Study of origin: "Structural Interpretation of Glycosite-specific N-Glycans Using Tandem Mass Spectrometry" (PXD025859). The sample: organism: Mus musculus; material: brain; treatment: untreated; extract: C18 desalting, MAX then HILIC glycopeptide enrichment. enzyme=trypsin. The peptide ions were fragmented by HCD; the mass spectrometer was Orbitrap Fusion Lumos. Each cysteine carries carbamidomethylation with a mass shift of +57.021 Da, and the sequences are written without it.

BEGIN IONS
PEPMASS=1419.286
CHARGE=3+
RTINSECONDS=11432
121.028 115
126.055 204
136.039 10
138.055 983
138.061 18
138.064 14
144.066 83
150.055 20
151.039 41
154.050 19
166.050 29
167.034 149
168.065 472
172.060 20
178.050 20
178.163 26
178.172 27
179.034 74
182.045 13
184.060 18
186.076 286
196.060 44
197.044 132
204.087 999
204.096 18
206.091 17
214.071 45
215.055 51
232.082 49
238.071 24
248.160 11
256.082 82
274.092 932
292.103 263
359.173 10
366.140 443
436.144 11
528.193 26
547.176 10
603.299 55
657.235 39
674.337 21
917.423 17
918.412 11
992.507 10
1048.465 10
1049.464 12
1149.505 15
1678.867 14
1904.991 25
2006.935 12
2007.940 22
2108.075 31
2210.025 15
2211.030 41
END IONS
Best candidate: unidentified
Neutral mass: 4254.836 Da